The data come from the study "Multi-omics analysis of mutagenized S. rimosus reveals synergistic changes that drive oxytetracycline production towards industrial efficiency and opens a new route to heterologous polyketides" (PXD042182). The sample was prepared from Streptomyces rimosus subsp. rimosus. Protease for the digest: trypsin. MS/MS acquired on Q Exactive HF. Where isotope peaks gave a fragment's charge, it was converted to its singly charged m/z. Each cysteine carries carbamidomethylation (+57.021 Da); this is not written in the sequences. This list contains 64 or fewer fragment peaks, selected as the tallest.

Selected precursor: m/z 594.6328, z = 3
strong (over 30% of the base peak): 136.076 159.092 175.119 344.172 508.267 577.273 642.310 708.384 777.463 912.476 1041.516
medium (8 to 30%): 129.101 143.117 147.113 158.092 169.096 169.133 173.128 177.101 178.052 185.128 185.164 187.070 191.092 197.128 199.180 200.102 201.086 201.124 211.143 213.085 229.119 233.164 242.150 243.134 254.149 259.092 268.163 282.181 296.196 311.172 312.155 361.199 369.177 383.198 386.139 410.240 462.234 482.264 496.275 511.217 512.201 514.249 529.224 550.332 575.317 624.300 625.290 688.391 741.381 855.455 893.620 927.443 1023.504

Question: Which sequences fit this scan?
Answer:
1. QAAEELVEGFLSFWR (99%)

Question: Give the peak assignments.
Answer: y1-NH3 158.092, imm(W) 159.092, int. LS-CO 173.128, y1 175.119, int. EG 187.070, b2 200.102, int. AE 201.086, int. LS 201.124, int. VE 229.119, int. EL 243.134, int. EE 259.092, y2-NH3 344.172, y2 361.199, y3 508.267, b5-H2O 511.217, b5-NH3 512.201, b5 529.224, b6-H2O 624.300, b6 642.310, y5 708.384, b7 741.381, y6 855.455, y7 912.476, b9 927.443, y8-H2O 1023.504, y8 1041.516